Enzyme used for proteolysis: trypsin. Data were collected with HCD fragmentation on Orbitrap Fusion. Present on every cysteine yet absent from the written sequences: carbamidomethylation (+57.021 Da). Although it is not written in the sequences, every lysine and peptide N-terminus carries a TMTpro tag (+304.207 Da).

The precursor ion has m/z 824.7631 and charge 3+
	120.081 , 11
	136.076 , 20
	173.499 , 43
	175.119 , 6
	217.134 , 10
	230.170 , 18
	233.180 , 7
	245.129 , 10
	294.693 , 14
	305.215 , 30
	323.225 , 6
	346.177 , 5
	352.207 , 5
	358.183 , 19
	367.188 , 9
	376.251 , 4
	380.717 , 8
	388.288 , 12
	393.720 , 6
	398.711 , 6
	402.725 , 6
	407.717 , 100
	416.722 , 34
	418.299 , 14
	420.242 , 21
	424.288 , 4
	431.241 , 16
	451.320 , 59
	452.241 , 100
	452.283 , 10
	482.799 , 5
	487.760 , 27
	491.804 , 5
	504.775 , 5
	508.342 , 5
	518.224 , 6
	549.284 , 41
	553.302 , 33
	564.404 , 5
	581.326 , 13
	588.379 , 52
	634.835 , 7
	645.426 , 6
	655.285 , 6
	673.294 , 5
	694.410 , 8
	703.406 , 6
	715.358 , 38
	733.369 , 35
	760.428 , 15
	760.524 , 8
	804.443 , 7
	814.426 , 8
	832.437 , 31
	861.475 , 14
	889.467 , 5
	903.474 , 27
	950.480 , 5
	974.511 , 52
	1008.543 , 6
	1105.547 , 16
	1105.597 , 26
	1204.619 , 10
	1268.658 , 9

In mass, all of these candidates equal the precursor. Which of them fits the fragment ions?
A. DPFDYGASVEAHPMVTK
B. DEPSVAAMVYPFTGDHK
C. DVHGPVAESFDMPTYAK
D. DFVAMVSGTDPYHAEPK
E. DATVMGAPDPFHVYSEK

Which one? B, DEPSVAAMVYPFTGDHK.

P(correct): 99%
Assignments: [(451.320, "y1"), (588.379, "y2"), (974.511, "b7"), (549.284, "b2"), (715.358, "b4-H2O"), (733.369, "b4"), (553.302, "y7++"), (832.437, "b5"), (305.215, "cleaved tag"), (903.474, "b6"), (1105.597, "y7"), (420.242, "b1"), (136.076, "Y immonium"), (1105.547, "b8"), (431.241, "y5++"), (760.428, "y4"), (861.475, "y5"), (294.693, "y2++"), (120.081, "F immonium"), (245.129, "int PF"), (1204.619, "b9"), (217.134, "int PF-CO"), (1268.658, "y8"), (380.717, "y4++"), (814.426, "b5-H2O"), (634.835, "y8++"), (804.443, "a5"), (1008.543, "y6"), (655.285, "int PFTGDH"), (518.224, "int PFTGD"), (703.406, "y3"), (504.775, "y6++"), (346.177, "int PFT"), (352.207, "y3++")]